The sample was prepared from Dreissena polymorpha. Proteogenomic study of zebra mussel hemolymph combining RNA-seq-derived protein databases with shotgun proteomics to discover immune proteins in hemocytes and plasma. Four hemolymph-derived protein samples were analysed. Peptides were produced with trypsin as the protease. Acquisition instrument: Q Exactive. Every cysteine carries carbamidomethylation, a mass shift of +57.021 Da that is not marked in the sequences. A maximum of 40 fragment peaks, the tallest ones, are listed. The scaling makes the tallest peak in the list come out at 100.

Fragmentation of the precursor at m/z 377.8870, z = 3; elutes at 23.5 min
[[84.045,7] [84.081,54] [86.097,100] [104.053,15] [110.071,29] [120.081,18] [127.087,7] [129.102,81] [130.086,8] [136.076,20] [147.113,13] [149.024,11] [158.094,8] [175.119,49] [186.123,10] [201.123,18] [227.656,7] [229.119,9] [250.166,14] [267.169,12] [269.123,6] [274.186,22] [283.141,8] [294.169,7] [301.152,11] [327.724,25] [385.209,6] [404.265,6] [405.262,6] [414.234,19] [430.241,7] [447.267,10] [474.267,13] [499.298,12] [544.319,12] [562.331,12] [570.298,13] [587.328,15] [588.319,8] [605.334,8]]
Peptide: GKDLIGTTK(carb)R (0.90)
Calculated monoisotopic mass: 1130.6408 Da
Order not shown by the fragments: G1-K2, G6-T7, T8-K9
Explained peaks:
Imm-K-NH3	84.081
Imm-L/I	86.097
y_1-NH3	158.094
y_1	175.119
b_2	186.123
b_3-H2O	283.141
y_5-H2O(2+)	294.169
b_3	301.152
b_8-NH3(2+)	385.209
b_4	414.234
y_3-NH3	430.241
y_3	447.267
y_5-H2O	587.328
y_5	605.334